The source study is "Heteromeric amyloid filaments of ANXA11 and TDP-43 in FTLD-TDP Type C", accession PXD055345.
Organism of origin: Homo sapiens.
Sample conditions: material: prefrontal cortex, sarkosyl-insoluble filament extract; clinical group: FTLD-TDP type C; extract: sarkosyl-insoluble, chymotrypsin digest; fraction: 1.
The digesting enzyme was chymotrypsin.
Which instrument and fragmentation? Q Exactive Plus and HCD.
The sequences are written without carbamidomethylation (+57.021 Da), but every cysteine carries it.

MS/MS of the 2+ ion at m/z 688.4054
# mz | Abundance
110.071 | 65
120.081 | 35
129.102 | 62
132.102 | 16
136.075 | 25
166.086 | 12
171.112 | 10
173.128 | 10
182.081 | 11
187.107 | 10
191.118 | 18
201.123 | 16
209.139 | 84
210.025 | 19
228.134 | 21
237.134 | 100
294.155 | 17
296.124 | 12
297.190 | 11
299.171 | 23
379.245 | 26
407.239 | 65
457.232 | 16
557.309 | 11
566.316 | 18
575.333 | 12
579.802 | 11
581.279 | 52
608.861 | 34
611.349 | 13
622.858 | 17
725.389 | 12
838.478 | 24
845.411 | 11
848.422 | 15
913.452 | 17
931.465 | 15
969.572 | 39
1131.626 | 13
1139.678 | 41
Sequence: HVGLPAKSGVAGGIL
ID confidence: 90%
Modifications: none
Precursor error: -1.5 ppm
Explained intensity: 56%
Bonds covered: 6 of 14
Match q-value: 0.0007
Source protein: Glutaminase kidney isoform, mitochondrial (GLS, O94925)
Location: 475-489
Taxon: Homo sapiens
Measured neutral mass: 1374.796 Da
Order not fixed by the main ion series: H1-V2, P5-A6, K7-G13
Peaks accounted for:
  110.071 immonium H
  132.102 y1
  171.112 internal GL
  209.139 a2
  228.134 internal GVA
  237.134 b2
  294.155 b3
  297.190 internal PAK
  299.171 internal AGGI
  379.245 a4
  407.239 b4
  566.316 b13++
  575.333 b6
  622.858 b14++
  969.572 y11
  1131.626 b13
  1139.678 y13